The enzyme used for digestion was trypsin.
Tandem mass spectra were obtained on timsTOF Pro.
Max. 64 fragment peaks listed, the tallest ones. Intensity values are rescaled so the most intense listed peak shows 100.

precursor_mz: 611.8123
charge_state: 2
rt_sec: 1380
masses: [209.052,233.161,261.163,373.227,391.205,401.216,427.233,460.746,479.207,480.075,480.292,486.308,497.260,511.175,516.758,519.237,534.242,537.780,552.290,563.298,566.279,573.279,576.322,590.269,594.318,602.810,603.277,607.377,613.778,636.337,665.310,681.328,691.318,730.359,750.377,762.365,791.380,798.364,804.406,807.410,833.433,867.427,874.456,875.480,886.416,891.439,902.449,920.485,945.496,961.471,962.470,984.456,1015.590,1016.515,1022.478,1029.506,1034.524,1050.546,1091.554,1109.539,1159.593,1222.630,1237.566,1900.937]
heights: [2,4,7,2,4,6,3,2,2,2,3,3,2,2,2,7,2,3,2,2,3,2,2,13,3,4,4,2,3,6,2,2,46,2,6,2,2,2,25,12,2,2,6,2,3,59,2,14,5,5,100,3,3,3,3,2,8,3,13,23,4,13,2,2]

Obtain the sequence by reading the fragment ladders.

Precursor m/z 611.8123 at 2+ works out to 1221.610 Da neutral mass.

The y series goes from the C-terminus, and its starting value is water plus a proton (19.018):
y(n) 519.237: +500.219 = a gap, left open
y(n) 590.269: +71.032 = A
y(n) 691.318: +101.049 = T
y(n) 804.406: +113.088 = L/I
y(n) 891.439: +87.033 = S
y(n) 962.470: +71.031 = A
y(n) 1109.539: +147.069 = F
Gap from the last y ion to MH+: 113.08 = L/I

With a proton (1.007) as the starting point, the b ladder from the N-terminus reads:
b2 261.163: +260.156 = perhaps F + L/I (order unknown)
b(n) 833.433: +572.270 = a gap, left open
Subtracting water and the last b ion from MH+: 371.17 = a gap, left open

Joining the ladders at b 833.433 and y 519.237: 129.05 = E

Together the steps give LFASLTAE<371.17>, with each open stretch written as its mass. Each L may be isoleucine.

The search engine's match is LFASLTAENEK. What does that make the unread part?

NEK accounts for the 371.17 gap (calc. 371.180).
The peptide's calculated mass is 1221.624 Da.

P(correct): 99%
Annotated peaks:
233.161,a2+
261.163,b2+
401.216,b4-H2O+
519.237,y4+
590.269,y5+
602.810,precursor-H2O++
691.318,y6+
804.406,y7+
833.433,b8+
891.439,y8+
962.470,y9+
1109.539,y10+
1222.630,precursor+